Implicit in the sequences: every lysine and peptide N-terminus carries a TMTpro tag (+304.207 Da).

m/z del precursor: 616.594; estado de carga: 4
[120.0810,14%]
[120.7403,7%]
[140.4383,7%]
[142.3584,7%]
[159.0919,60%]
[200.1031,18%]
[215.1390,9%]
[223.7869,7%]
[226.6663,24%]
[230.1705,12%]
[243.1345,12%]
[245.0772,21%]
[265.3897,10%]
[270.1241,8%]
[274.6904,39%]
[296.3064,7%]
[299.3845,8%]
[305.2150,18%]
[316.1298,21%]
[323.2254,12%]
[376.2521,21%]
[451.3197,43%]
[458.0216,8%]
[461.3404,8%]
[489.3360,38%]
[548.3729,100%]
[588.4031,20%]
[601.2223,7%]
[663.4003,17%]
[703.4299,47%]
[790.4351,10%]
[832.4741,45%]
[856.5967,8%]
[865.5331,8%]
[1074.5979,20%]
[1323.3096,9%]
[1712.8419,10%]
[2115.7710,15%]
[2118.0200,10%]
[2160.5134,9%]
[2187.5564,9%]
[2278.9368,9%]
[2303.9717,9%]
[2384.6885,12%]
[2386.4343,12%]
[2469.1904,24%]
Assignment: ALVDELEWEIAQVDPK
Assignment confidence: 0.99
Lower-ranked matches: nothing close
Molecular formula: C100[13C]14H181N21[15N]4O34 | Monoisotopic mass: 2462.3554 Da | Backbone bonds with an ion: 9 of 15 | Protein: Protein canopy homolog 2 (CNPY2, Q9Y2B0) | Position in protein: 33-48 | Measured neutral mass: 2462.347 Da
Peak assignments:
imm. W 159.0919
internal AQ 200.1031
internal EL-CO 215.1390
internal EL 243.1345
internal DE 245.0772
y2 2+ 274.6904
cleaved tag 305.2150
internal EW 316.1298
b1 376.2521
y1 451.3197
a2 461.3404
b2 489.3360
y2 548.3729
b3 588.4031
y3 663.4003
b4 703.4299
b5 832.4741
b7 1074.5979

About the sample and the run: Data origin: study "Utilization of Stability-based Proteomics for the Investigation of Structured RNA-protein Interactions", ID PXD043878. Taxonomy: Homo sapiens. Conditions of this sample: strain: LNCaP; material: nuclear lysate. The enzyme used for digestion was trypsin. For these measurements the instrument was Orbitrap Exploris 480 and fragmentation was done by HCD.